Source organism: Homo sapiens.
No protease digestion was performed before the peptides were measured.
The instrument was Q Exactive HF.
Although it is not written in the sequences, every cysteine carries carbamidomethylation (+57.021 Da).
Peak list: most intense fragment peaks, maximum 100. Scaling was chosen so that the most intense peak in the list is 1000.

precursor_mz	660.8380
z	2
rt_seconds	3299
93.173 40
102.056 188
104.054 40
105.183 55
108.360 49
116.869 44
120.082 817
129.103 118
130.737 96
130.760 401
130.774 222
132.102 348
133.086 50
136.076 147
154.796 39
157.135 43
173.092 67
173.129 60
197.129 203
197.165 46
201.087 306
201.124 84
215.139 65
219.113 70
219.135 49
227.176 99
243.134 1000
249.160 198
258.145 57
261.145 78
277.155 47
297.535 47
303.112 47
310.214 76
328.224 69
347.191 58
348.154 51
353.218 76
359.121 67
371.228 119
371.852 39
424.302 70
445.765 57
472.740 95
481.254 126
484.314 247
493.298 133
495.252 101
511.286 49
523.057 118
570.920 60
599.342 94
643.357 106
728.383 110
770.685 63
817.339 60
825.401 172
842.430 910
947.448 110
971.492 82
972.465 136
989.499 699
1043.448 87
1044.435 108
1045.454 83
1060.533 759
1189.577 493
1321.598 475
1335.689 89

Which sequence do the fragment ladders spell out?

The precursor at m/z 660.8380 with charge 2+ has a neutral mass of 1319.661 Da.

The b ions, taken from the N-terminus, build up from a proton (1.007):
b2 258.145: +257.138 = a gap consistent with E + K, or R + T
b3 371.228: +113.083 = L/I
b4 484.314: +113.086 = L/I
b5 599.342: +115.028 = D
b6 728.383: +129.041 = E
b7 842.430: +114.047 = N
b8 989.499: +147.069 = F
b9 1060.533: +71.034 = A
b10 1189.577: +129.044 = E
The gap from the last b ion to the whole peptide (MH+, less water) is 113.08, which corresponds to L/I

Together the steps give [257.138]LLDENFAEL, with each open stretch written as its mass. Read L as L or I.

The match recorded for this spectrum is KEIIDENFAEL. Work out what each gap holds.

257.138 = KE (calculated 257.138)
Its calculated mass is 1319.661 Da, and the precursor gives 1319.661.

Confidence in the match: 0.99
Ion assignments: y2-H2O (243.134), b7 (842.430), Imm-F (120.082), b9 (1060.533), b8 (989.499), b10 (1189.577), y1 (132.102), internal AE (201.087), b4 (484.314), Imm-E (102.056), b7-NH3 (825.401), b8-NH3 (972.465), b3 (371.228), b6 (728.383), b8++ (495.252), internal II (227.176), b5 (599.342), b8-H2O (971.492), y2 (261.145), b3-H2O (353.218), internal FA (219.113), internal DEN (359.121), internal AE-CO (173.092), b2 (258.145), internal FAE (348.154)